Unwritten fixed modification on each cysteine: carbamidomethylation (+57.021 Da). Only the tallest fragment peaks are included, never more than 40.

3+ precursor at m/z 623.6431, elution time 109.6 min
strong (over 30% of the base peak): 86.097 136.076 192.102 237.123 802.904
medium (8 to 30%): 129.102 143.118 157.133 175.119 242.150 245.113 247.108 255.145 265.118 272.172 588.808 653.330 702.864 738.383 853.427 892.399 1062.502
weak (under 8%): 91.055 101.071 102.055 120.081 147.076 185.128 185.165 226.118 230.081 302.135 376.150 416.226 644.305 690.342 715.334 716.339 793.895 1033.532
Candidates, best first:
  YTEAVEQFRESIGSPR [99%]
Modifications: none | Calculated monoisotopic mass: 1867.9064 Da | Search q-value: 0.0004 | Neutral mass: 1867.907 Da | Residues the ladder does not order: Q7-I12, G13-S14
Labelled peaks:
86.097: L/I immonium
101.071: Q immonium
102.055: E immonium
120.081: F immonium
136.076: Y immonium
175.119: y1
237.123: a2
247.108: b2-18
255.145: y2-17
265.118: b2
272.172: y2
302.135: TEA internal
376.150: b3-18
416.226: y4
588.808: y10(2+)
653.330: y11(2+)
702.864: y12(2+)
738.383: y13(2+)
793.895: y14-18(2+)
802.904: y14(2+)
853.427: y15(2+)
Looks chimeric with: ALGLSDAEISDR, 2+, precursor 623.82. Ions: b2 185.128, b3 242.150, y6 690.342, y8 892.399, y10 1062.502

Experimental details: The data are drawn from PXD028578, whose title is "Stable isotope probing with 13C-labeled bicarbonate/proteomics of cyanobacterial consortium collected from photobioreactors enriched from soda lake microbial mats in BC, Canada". The sample was prepared from Phormidium sp. OSCR. Stable isotope probing with 13C-bicarbonate combined with metaproteomics was used to follow carbon transfer from the cyanobacterium Candidatus Phormidium alkaliphilum to heterotrophic members of an alkaliphilic soda-lake consortium. Cultures from a stirred photobioreactor received 2% 13C bicarbonate under a 16:8 h light:dark cycle. Samples were taken initially and at the end of each day and night over two days. Recorded for this sample: material: cell pellet; treatment: 13C-bicarbonate (2% 13C); setting: stirred photobioreactor, 16:8 h light:dark. Peptides were produced with trypsin as the protease. Fragmentation: HCD; instrument: Q Exactive.